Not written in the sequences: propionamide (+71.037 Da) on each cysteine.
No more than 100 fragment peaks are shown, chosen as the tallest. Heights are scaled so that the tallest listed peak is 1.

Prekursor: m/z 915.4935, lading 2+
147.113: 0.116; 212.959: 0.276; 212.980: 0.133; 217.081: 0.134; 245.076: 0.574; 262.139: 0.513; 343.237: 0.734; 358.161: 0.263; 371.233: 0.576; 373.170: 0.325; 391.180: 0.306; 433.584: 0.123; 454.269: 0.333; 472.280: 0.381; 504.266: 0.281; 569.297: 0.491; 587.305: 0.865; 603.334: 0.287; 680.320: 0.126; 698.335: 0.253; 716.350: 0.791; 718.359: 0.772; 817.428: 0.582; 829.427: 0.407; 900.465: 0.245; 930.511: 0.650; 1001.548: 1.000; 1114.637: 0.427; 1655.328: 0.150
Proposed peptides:
1) GCSQLRLAVLDWNKR (confidence 90%)
Modifications: only the fixed ones
Chemical formula: C79H132N26O22S
Theoretical neutral mass: 1828.9730 Da
Backbone bonds with an ion: 5 of 14
Protein: Thialysine N-epsilon-acetyltransferase (SAT2, Q7PCJ8)
Organism: Bos taurus
Order not fixed by the main ion series: G1-R6, V9-L10, W12-R15
Ions assigned:
| m/z | ion |
|---|---|
| 603.334 | y4 |
| 718.359 | y5 |
| 930.511 | y7 |
| 1001.548 | y8 |
| 1114.637 | y9 |
| 716.350 | b6 |
| 829.427 | b7 |
| 900.465 | b8 |
| 698.335 | b6-18 |

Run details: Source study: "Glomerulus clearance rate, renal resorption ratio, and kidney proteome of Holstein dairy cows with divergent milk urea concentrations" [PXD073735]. Species of origin: Bos taurus. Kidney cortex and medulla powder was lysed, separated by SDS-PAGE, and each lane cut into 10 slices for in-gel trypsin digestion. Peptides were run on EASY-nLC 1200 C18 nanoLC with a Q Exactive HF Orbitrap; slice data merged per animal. Sample details: strain: German Holstein; material: kidney cortex and medulla; medium: total mixed ration, 15% crude protein. The digestion used trypsin. Mass spectrometer used: Q Exactive HF.